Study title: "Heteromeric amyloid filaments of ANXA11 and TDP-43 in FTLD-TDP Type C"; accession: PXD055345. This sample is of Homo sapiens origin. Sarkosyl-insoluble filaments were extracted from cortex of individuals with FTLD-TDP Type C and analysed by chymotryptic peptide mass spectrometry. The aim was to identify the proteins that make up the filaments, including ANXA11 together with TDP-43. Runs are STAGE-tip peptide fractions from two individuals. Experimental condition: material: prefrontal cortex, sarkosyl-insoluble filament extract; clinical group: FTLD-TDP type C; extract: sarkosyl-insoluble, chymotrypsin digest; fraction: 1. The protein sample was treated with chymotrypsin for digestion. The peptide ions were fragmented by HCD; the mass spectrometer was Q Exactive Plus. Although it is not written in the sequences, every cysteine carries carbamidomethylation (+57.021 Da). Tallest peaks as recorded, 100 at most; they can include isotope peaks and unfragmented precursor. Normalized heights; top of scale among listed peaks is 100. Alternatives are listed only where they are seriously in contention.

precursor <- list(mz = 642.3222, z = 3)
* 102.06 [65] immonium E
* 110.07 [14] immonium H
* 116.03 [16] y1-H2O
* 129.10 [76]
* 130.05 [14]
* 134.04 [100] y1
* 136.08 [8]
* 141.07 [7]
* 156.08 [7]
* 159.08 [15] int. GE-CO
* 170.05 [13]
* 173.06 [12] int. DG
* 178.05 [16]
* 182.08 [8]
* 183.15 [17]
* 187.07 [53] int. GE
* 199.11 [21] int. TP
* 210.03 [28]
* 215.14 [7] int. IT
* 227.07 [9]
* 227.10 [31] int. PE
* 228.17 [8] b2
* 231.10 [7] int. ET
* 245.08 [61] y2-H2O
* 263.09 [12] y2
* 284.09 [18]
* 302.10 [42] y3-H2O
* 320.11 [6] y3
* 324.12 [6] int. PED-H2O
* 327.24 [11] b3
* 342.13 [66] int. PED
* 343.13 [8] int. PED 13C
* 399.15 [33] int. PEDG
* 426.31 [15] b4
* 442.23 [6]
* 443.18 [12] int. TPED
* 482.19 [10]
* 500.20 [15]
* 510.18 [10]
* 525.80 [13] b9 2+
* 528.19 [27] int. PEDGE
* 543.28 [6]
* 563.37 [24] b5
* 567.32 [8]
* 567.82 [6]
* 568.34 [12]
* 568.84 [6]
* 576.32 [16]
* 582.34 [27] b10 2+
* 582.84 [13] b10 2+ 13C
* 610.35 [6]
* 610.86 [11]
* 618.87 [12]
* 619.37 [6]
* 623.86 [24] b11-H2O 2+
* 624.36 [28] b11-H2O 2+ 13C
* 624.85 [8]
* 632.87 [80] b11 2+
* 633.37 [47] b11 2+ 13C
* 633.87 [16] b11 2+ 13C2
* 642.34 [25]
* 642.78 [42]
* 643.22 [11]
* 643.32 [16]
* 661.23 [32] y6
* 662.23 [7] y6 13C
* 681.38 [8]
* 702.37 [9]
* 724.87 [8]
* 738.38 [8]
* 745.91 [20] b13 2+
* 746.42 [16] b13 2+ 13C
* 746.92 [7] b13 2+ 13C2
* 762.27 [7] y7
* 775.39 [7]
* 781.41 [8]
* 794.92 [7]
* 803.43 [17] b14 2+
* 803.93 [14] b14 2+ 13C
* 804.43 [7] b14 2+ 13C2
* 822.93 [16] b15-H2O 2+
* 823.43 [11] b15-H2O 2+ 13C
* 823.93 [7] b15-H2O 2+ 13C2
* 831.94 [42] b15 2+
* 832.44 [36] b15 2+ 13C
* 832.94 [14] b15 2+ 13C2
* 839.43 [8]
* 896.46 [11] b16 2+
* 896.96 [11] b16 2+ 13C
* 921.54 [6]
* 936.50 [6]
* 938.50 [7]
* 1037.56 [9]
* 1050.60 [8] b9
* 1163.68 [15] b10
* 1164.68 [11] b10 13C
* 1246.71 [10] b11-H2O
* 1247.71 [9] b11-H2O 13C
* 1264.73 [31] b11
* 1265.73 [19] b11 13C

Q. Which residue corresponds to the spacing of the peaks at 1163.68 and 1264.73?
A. The two peaks differ by 101.05; this matches threonine (T), residue mass 101.05.

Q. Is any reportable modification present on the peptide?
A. No, none.

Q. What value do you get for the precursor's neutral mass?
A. (m/z − 1.00728) × 3 = 1923.945 Da.

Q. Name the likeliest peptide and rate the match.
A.
1) KVVVHKETEITPEDGED, confident, 99%

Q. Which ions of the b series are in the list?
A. b2, b3, b4, b5, b9, b10, b11, b13, b14, b15 and b16.

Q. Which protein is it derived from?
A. Band 4.1-like protein 3 (EPB41L3, Q9Y2J2), residues 1071 to 1087.